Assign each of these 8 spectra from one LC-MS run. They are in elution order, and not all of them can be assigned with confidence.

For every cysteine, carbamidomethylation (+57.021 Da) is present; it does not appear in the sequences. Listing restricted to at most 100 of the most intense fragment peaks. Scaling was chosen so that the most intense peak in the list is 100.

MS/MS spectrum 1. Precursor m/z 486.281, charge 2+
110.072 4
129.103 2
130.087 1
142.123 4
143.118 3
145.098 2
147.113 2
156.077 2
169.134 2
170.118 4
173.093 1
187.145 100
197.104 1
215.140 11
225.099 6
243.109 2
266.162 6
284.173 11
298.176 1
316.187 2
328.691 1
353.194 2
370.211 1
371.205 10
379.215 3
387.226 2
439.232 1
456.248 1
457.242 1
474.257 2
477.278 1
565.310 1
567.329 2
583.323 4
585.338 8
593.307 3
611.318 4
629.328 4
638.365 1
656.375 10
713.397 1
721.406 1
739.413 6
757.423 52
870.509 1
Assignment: TITAK[+86.0368]SHK 90%
Modifications: hydroxyisobutyrylation on K5
Explained intensity: 88%
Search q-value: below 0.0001
Fragment matches: Imm-H at 110.072 | y1-H2O+ at 129.103 | y1-NH3+ at 130.087 | int(TA-CO) at 145.098 | y1+ at 147.113 | int(TA) at 173.093 | a2+ at 187.145 | int(SH-CO) at 197.104 | b2+ at 215.140 | int(SH) at 225.099 | y2-H2O+ at 266.162 | y2+ at 284.173 | b3-H2O+ at 298.176 | b3+ at 316.187 | y5++ at 328.691 | y3-H2O+ at 353.194 | y6-H2O++ at 370.211 | y3+ at 371.205 | y6++ at 379.215 | b4+ at 387.226 | int(K[+86.0368]SH) at 439.232 | int(TAK[+86.0368]S) at 474.257 | parent-H2O++ at 477.278 | y4-H2O+ at 567.329 | y4+ at 585.338 | y5-H2O+ at 638.365 | y5+ at 656.375 | y6-H2O+ at 739.413 | y6+ at 757.423 | y7+ at 870.509

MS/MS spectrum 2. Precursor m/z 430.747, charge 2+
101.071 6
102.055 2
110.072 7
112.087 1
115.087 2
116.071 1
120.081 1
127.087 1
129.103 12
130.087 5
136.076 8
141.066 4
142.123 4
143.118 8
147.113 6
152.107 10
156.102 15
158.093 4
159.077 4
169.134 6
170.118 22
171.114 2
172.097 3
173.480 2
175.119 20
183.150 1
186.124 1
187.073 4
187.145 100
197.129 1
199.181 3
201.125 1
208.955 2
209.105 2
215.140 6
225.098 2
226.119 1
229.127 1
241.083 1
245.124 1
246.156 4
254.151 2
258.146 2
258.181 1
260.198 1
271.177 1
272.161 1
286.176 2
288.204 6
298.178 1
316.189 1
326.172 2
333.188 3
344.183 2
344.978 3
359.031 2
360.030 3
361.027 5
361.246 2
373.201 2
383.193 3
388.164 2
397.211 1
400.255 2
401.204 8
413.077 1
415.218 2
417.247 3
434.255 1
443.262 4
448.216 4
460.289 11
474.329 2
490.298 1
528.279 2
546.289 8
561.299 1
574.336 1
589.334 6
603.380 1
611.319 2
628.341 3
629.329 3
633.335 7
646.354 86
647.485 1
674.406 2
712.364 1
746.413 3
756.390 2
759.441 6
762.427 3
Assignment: TVAEAK[+86.0368]R 40%; alternatively anything else 60%
Fragment matches: Imm-E at 102.055 | Imm-R-NH3 at 112.087 | y1-NH3+ at 158.093 | y1+ at 175.119 | b2+ at 201.125 | b3-H2O+ at 254.151 | b3+ at 272.161 | b4-H2O+ at 383.193 | b4+ at 401.204 | y3-NH3+ at 443.262 | y3+ at 460.289 | y4+ at 589.334 | y6+ at 759.441

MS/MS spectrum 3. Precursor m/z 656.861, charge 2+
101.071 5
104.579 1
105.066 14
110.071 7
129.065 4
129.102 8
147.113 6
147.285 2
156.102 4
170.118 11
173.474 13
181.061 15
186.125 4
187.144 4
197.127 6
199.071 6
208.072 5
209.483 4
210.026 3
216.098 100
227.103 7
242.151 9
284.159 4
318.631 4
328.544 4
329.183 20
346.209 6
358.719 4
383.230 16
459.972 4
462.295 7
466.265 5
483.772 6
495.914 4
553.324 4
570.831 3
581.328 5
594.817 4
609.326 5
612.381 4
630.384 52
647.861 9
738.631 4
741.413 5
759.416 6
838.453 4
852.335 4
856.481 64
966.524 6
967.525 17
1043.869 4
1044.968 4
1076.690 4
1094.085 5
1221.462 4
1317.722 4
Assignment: SQLQPEPAK[+86.0368]TK 90%
Modifications: hydroxyisobutyrylation on K9
Explained intensity: 61%
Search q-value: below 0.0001
Fragment matches: Imm-Q at 101.071 | y1-H2O+ at 129.102 | y1+ at 147.113 | b2-NH3+ at 199.071 | b2+ at 216.098 | int(PE) at 227.103 | int(QL) at 242.151 | b3+ at 329.183 | int(PAK[+86.0368]) at 383.230 | y3+ at 462.295 | y8-H2O++ at 483.772 | int(PEPAK[+86.0368]) at 609.326 | y5+ at 630.384 | parent-H2O++ at 647.861 | y6-H2O+ at 741.413 | y7+ at 856.481 | y8-H2O+ at 966.524

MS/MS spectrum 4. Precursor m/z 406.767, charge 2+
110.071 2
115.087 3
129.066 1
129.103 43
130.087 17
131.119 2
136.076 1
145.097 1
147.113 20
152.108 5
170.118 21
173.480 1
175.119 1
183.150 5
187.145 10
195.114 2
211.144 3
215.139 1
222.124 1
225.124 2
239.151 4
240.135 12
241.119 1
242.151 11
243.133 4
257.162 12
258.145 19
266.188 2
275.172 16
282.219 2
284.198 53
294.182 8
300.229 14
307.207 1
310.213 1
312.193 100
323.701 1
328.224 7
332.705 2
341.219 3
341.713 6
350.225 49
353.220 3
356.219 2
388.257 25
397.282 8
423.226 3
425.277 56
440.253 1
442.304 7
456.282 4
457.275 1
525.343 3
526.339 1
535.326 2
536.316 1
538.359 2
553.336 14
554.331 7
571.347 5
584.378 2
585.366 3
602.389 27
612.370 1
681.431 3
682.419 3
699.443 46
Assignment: IPVKDLK 75%; alternatively anything else 25%
Fragment matches: y1-H2O+ at 129.103 | y1-NH3+ at 130.087 | y1+ at 147.113 | a2+ at 183.150 | b2+ at 211.144 | a3+ at 282.219 | b3+ at 310.213 | y6-H2O++ at 341.219 | y6-NH3++ at 341.713 | y6++ at 350.225 | int(PVKD) at 440.253 | int(VKDL) at 456.282 | a5+ at 525.343 | b5-H2O+ at 535.326 | b5+ at 553.336 | y5-H2O+ at 584.378 | y5-NH3+ at 585.366 | y5+ at 602.389 | y6-H2O+ at 681.431 | y6-NH3+ at 682.419 | y6+ at 699.443

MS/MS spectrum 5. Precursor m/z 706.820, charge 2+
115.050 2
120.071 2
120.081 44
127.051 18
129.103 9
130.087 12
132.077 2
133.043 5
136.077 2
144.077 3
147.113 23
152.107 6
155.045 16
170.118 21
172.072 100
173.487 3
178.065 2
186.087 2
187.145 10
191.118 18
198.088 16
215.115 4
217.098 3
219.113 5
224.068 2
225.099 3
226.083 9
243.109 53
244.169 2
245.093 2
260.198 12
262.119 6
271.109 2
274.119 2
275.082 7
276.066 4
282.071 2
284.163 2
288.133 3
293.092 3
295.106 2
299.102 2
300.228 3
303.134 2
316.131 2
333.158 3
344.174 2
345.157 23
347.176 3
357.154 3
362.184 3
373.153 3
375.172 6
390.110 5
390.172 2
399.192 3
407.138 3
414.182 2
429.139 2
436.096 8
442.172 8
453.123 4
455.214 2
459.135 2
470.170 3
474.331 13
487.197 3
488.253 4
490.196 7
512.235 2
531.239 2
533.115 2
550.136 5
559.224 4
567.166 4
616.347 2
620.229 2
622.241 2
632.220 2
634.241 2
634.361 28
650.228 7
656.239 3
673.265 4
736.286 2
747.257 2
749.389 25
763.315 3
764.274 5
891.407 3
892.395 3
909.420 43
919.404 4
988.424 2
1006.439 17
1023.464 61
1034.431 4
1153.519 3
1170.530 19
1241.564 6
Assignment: GNAFNCDCK[+86.0368]LK 90%
Modifications: hydroxyisobutyrylation on K9
Explained intensity: 73%
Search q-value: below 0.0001
Fragment matches: Imm-F at 120.081 | y1-H2O+ at 129.103 | y1-NH3+ at 130.087 | Imm-C(cam) at 133.043 | a2+ at 144.077 | y1+ at 147.113 | b2-NH3+ at 155.045 | b2+ at 172.072 | int(NA) at 186.087 | int(AF-CO) at 191.118 | a3+ at 215.115 | int(AF) at 219.113 | b3-H2O+ at 225.099 | b3-NH3+ at 226.083 | b3+ at 243.109 | y2+ at 260.198 | int(FN) at 262.119 | int(NC) at 275.082 | int(CD) at 276.066 | int(NAF) at 333.158 | int(CK[+86.0368]-CO) at 347.176 | b4-NH3+ at 373.153 | int(CK[+86.0368]) at 375.172 | int(NCD) at 390.110 | int(CDC) at 436.096 | y6++ at 455.214 | y3+ at 474.331 | b5-NH3+ at 487.197 | int(CK[+86.0368]L) at 488.253 | int(DCK[+86.0368]) at 490.196 | y7++ at 512.235 | int(NCDC) at 550.136 | y4-H2O+ at 616.347 | y4+ at 634.361 | int(CDCK[+86.0368]) at 650.228 | y5+ at 749.389 | y6-H2O+ at 891.407 | y6-NH3+ at 892.395 | y6+ at 909.420 | y7-NH3+ at 1006.439 | y7+ at 1023.464 | y8+ at 1170.530 | y9+ at 1241.564

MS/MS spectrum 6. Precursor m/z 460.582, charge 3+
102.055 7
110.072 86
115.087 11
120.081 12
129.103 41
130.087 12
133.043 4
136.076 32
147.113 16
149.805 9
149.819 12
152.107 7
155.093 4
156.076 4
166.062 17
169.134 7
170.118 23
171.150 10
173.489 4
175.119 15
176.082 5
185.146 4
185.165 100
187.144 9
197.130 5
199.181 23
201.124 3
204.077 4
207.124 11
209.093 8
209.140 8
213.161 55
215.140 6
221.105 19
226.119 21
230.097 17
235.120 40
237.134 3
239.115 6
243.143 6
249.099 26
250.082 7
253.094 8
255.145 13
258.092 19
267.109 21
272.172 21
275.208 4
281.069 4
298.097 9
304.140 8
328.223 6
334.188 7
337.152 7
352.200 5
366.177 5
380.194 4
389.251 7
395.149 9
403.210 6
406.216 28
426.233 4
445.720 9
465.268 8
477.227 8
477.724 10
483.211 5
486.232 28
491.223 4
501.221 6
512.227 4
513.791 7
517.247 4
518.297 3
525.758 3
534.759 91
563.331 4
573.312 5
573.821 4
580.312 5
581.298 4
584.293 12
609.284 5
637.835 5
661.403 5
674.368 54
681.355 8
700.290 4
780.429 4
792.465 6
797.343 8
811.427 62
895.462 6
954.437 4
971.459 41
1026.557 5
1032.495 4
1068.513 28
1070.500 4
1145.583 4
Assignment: LVVPCHK[+86.0368]GMPR 90%
Modifications: hydroxyisobutyrylation on K7
Explained intensity: 53%
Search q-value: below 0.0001
Fragment matches: Imm-H at 110.072 | Imm-C(cam) at 133.043 | int(VP-CO) at 169.134 | y1+ at 175.119 | a2+ at 185.165 | int(VP) at 197.130 | b2+ at 213.161 | int(PC-CO) at 230.097 | y2-NH3+ at 255.145 | int(PC) at 258.092 | y2+ at 272.172 | int(CH) at 298.097 | int(HK[+86.0368]) at 352.200 | int(PCH) at 395.149 | y3+ at 403.210 | y6++ at 406.216 | y7-NH3++ at 477.724 | y7++ at 486.232 | int(CHK[+86.0368]) at 512.227 | y8++ at 534.759 | y9++ at 584.293 | int(PCHK[+86.0368]) at 609.284 | y5+ at 674.368 | int(PCHK[+86.0368]GM) at 797.343 | y6+ at 811.427 | y7-NH3+ at 954.437 | y7+ at 971.459 | y8+ at 1068.513

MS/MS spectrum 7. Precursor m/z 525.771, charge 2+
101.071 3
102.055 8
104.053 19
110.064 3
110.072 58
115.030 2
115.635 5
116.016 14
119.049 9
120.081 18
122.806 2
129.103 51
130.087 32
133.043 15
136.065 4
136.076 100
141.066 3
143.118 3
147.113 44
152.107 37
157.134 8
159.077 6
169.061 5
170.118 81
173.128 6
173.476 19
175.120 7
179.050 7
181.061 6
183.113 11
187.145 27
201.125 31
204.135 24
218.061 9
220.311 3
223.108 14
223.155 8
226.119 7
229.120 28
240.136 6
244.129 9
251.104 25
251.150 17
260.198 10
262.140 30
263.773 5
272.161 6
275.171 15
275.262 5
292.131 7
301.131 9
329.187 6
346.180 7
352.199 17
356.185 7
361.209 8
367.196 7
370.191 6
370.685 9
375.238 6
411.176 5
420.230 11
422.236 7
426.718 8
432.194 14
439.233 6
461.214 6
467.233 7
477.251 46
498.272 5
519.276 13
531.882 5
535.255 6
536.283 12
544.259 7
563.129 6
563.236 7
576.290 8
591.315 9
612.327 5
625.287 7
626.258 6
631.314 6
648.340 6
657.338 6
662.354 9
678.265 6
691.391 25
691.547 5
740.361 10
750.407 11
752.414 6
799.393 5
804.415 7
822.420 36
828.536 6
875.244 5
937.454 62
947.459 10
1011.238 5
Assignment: IDMK[+86.0368]GCIK 90%
Modifications: hydroxyisobutyrylation on K4
Explained intensity: 32%
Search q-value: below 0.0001
Fragment matches: Imm-M at 104.053 | y1-H2O+ at 129.103 | y1-NH3+ at 130.087 | Imm-C(cam) at 133.043 | y1+ at 147.113 | a2+ at 201.125 | b2+ at 229.120 | y2+ at 260.198 | y3+ at 420.230 | int(K[+86.0368]GC) at 432.194 | y4+ at 477.251 | int(MK[+86.0368]GC) at 563.236 | b5+ at 631.314 | y5+ at 691.391 | y6+ at 822.420 | y7+ at 937.454

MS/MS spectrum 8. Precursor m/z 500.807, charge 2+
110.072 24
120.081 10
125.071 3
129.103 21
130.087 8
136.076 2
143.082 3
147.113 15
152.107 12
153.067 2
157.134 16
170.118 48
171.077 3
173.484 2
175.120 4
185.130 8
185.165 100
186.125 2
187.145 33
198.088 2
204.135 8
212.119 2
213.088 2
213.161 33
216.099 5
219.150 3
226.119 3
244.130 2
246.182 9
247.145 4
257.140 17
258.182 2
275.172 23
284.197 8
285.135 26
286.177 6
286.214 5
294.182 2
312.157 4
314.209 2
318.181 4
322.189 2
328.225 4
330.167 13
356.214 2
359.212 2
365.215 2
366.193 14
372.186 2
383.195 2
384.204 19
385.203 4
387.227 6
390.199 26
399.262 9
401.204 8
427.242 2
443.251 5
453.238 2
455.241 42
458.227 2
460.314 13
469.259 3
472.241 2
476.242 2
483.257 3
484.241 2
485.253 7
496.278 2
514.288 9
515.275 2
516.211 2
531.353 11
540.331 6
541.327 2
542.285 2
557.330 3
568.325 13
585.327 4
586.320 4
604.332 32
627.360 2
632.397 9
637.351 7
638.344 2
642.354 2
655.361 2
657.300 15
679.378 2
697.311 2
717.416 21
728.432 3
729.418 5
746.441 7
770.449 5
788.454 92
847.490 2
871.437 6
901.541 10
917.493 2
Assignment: VLALQDK[+86.0368]K 85%; alternatively anything else 15%
Modifications: hydroxyisobutyrylation on K7
Explained intensity: 36%
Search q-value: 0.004
Fragment matches: y1-H2O+ at 129.103 | y1-NH3+ at 130.087 | y1+ at 147.113 | a2+ at 185.165 | b2+ at 213.161 | b3+ at 284.197 | y5++ at 359.212 | int(QDK[+86.0368]) at 458.227 | y4-H2O+ at 586.320 | y4+ at 604.332 | y5+ at 717.416 | y6-H2O+ at 770.449 | y6+ at 788.454 | y7+ at 901.541

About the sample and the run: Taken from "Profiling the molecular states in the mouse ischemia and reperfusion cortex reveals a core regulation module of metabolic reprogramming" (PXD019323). Sample species: Mus musculus. Enzymatic digestion was performed using trypsin. The measurements used Q Exactive Plus as the mass spectrometer and HCD for fragmentation.